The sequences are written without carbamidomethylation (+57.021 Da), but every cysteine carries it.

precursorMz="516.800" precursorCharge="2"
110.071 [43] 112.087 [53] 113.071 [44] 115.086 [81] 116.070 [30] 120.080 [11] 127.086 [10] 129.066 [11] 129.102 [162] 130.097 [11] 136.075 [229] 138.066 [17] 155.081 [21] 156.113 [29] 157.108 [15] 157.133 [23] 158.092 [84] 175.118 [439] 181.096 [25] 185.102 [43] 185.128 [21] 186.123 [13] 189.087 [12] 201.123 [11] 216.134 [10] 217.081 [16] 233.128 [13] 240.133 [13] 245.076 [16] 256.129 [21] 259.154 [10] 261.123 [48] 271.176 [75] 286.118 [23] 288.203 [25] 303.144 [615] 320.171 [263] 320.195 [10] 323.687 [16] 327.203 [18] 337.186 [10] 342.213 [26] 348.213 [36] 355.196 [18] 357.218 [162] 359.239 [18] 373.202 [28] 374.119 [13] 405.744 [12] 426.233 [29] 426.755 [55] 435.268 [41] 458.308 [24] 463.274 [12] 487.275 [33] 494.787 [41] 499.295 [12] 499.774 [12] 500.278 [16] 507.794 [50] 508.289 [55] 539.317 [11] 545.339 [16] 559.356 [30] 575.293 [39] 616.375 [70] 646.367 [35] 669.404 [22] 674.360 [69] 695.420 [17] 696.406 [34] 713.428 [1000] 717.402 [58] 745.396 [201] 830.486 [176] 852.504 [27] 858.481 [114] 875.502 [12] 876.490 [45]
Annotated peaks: y1 at 175.118, y2 at 288.203, y3 at 359.239, y4 at 458.308, y5 at 559.356, y6 at 616.375, y7 at 713.428, y7²⁺ at 357.218, y8²⁺ at 435.268, b2 at 320.171, b5 at 575.293, b6 at 674.360, b7 at 745.396, b7²⁺ at 373.202, b8 at 858.481, y1-H2O at 157.108, y1-NH3 at 158.092, y2-NH3 at 271.176, y3-NH3 at 342.213, y7-H2O at 695.420, y7-NH3 at 696.406, y7-H2O²⁺ at 348.213, y8-NH3 at 852.504, y8-NH3²⁺ at 426.755, b2-NH3 at 303.144, a6 at 646.367, a7 at 717.402, a8 at 830.486, p-H2O²⁺ at 507.794, p-NH3²⁺ at 508.289, int PG-CO at 127.086, int PG at 155.081, int AL-CO at 157.133, int AL at 185.128, int TV at 201.123, int PGT at 256.129, int PGTV at 355.196, int PGTVA at 426.233, int PGTVAL at 539.317, imm(R-NH3) at 112.087, imm(Y) at 136.075
Proposed sequence: YRPGTVALR
Confidence: 0.98
Modified residues: none
Formula: C46H77N15O12
Calculated monoisotopic mass: 1031.5876 Da
Bonds covered: 8 of 8
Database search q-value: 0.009
Residues whose order the peaks leave open: none

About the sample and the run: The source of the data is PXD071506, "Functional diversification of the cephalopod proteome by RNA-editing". Species in the dataset: Homo sapiens and Doryteuthis pealeii. Protease used: trypsin. Run on Orbitrap Exploris 480, fragmented with HCD.